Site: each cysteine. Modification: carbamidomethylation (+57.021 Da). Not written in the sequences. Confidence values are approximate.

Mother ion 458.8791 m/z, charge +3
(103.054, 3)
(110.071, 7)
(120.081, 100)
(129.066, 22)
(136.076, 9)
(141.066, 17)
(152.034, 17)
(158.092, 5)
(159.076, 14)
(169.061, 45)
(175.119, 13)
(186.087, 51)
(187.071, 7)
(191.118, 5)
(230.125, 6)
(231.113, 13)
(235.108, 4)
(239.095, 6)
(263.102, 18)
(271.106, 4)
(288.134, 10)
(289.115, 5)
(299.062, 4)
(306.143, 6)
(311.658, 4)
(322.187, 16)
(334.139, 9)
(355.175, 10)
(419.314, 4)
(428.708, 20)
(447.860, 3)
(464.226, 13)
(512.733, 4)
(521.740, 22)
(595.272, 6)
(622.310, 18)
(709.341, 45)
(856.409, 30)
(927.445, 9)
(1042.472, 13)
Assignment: GQFN[Deamidated]AFSYHFR (0.99)
PTMs: deamidation on N4
Cleavages seen: 9 of 10
Protein: Peroxidasin homolog (PXDN, Q92626)
Peak identities: 110.071: imm(H); 120.081: imm(F); 136.076: imm(Y); 158.092: a2+; 159.076: int(N[Deamidated]A-CO); 169.061: b2-NH3+; 175.119: y1+; 186.087: b2+; 187.071: int(N[Deamidated]A); 230.125: y3++; 235.108: int(FS); 263.102: int(FN[Deamidated]); 288.134: int(AFS-H2O); 306.143: int(AFS); 311.658: y4++; 322.187: y2+; 334.139: int(FN[Deamidated]A); 355.175: y5++; 428.708: y6++; 464.226: y7++; 512.733: y8-H2O++; 521.740: y8++; 595.272: y9++; 622.310: y4+; 709.341: y5+; 856.409: y6+; 927.445: y7+; 1042.472: y8+

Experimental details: The origin of the sample is Homo sapiens. Conditions of this sample: strain: OVCAR433; material: exosomes from cell culture; health: epithelial ovarian cancer; method: Q Exactive LC-MS/MS. Proteolysis was carried out with trypsin. The experiment used HCD for fragmentation.